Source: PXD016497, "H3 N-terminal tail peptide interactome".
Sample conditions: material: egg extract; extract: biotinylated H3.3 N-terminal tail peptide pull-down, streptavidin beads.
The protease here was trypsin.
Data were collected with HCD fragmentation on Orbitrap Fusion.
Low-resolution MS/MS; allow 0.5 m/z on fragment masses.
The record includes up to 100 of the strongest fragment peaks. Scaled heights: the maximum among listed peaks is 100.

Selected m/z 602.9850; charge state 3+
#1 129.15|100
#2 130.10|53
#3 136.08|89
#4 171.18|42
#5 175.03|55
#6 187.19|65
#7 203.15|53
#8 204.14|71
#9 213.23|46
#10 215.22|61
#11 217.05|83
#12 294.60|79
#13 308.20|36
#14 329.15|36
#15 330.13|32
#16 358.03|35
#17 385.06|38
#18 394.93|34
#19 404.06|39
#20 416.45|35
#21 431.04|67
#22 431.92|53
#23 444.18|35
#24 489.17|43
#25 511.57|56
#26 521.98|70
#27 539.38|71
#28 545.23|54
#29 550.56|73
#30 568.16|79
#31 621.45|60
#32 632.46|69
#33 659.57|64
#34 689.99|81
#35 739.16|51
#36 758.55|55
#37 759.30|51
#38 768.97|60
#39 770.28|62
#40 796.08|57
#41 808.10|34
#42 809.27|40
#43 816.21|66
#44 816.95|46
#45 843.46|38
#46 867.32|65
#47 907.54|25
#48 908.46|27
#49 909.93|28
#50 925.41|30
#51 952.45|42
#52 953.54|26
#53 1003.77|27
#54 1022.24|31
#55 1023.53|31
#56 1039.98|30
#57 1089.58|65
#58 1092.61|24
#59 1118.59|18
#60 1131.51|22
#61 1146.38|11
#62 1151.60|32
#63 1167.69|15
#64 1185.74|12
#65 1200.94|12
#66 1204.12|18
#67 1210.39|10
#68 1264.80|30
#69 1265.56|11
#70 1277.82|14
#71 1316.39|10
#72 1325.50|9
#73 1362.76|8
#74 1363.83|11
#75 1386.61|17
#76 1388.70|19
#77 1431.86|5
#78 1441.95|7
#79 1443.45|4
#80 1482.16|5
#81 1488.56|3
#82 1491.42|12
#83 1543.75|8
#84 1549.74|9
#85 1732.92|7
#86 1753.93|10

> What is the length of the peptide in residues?
15 amino acid residues.

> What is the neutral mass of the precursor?
1805.933 Da, obtained as 3 × (m/z − 1.00728).

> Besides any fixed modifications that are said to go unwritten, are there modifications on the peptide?
No modifications to list.

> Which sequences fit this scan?
TDLTILQDHTFSFLR (confidence 99%)

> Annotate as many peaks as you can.
- y1, 175.03
- y4, 521.98
- y6, 770.28
- y7, 907.54
- y8, 1022.24
- y8 2+, 511.57
- y10 2+, 632.46
- y12 2+, 739.16
- y13 2+, 796.08
- b2, 217.05
- b4, 431.04
- b14 2+, 816.95

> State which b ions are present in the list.
b2, b4 and b14.